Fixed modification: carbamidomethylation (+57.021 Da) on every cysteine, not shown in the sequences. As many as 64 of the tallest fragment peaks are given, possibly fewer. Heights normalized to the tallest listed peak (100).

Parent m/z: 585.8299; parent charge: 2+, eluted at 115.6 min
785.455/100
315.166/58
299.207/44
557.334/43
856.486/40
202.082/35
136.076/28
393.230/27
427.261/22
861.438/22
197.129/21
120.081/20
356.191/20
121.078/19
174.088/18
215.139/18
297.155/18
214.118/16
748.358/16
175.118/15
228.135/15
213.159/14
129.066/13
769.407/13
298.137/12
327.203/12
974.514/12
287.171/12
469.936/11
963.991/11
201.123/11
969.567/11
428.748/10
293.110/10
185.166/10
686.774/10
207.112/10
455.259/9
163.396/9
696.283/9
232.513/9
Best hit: NSLAPEASILR
Conf.: 90%
Modifications: none
Molecular formula: C50H87N15O17
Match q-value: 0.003
From protein: Peptidase M6-like domain-containing protein (LOC112292752, A9TDY7)
Protein's organism: Physcomitrium patens
Precursor neutral mass: 1169.645 Da
Stretches of unproven order: N1-S2, P5-L10
Matched peaks: 174.09 = a2 | 175.12 = y1 | 201.12 = internal-SL | 202.08 = b2 | 287.17 = a3 | 297.16 = b3-H2O | 298.14 = b3-NH3 | 315.17 = b3 | 393.23 = y7^2 | 428.75 = y8^2 | 785.46 = y7 | 856.49 = y8 | 969.57 = y9

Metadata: The sample derives from Physcomitrium patens. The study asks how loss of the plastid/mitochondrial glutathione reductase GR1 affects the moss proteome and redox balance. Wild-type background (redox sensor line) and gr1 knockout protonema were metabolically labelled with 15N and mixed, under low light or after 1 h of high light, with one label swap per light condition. Experimental condition: material: protonema; treatment: low light; mixed genotypes: wild type background (plastid roGFP2 sensor line) and gr1 knockout. The peptides result from digestion with trypsin. Setup: Q Exactive, HCD.